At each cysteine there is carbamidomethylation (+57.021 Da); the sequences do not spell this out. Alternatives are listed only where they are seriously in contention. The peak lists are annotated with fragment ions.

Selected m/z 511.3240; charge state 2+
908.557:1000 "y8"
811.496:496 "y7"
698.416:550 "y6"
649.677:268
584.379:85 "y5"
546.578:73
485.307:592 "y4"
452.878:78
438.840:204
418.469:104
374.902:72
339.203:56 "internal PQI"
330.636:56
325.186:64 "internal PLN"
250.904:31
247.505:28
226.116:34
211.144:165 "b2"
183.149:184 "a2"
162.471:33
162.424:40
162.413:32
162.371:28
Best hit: LPLNVPQIK
Assignment confidence: 0.99
Lower-ranked matches: none found
Monoisotopic mass: 1020.6332 Da | Backbone bonds with an ion: 5 of 8 | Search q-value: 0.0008 | Protein match: Anion exchange protein (slc4a4a, A0A6P6K4L2) | Residues: 1067-1075 | Precursor neutral mass: 1020.633 Da | Stretches of unproven order: P6-K9

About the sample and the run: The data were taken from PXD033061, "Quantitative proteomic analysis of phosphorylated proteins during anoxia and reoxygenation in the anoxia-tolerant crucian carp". Biological source: Carassius carassius. Sample conditions: material: brain; extract: phosphopeptides (TiO2 enrichment). The proteins were cleaved with trypsin. Acquired on Q Exactive.